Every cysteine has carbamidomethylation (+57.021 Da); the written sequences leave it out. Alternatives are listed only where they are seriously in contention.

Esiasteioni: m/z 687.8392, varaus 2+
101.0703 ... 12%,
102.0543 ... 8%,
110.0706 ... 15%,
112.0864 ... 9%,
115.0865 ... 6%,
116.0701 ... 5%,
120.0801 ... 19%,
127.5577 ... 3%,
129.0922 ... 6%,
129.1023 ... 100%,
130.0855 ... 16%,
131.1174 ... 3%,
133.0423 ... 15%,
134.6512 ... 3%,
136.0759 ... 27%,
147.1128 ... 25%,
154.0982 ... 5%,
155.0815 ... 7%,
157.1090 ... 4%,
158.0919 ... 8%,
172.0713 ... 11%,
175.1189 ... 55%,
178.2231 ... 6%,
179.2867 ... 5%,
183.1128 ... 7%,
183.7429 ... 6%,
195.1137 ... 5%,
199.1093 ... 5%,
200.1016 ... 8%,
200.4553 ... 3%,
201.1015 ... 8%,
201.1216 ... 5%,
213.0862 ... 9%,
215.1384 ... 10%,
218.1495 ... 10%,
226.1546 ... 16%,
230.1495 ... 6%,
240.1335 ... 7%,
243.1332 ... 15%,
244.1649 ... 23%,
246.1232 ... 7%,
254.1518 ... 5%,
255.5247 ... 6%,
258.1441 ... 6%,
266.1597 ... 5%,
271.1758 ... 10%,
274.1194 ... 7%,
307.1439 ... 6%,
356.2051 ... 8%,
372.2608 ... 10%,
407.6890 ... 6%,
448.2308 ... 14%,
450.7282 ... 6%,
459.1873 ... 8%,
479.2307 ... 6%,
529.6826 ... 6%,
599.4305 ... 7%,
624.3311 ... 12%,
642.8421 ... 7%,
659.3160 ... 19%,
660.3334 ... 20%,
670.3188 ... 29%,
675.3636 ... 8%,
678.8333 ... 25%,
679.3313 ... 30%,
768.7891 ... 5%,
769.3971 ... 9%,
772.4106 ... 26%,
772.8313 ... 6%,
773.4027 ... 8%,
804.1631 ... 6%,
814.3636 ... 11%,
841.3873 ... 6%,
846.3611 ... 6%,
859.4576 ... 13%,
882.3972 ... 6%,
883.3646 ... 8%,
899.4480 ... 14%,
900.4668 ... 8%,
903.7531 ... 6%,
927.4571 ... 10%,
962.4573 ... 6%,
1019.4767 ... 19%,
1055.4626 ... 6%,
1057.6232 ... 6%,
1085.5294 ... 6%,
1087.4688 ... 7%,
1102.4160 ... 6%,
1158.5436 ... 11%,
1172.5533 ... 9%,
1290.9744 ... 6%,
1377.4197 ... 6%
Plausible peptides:
1) QARCSPNICLR [firm]
Modifications: only the fixed ones; Precursor mass error: -1.3 ppm; Bond coverage: 9 of 10
Matched peaks: 175.1189 = y1 | 679.3313 = precursor-NH3 2+ | 772.4106 = y6 | 678.8333 = precursor-H2O 2+ | 1019.4767 = y8 | 133.0423 = imm(C(cam)) | 448.2308 = y3 | 899.4480 = a8 | 859.4576 = y7 | 101.0703 = a1 | 814.3636 = b7 | 1158.5436 = y9-NH3 | 927.4571 = b8 | 271.1758 = y2-NH3 | 112.0864 = imm(R-NH3) | 356.2051 = b3 | 158.0919 = y1-NH3 | 200.1016 = b2 | 675.3636 = y5 | 1087.4688 = b9 | 407.6890 = b7 2+ | 157.1090 = y1-H2O

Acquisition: Experimental condition: run type: standard. MS/MS fragmentation: HCD. The sample consists of synthetic peptides.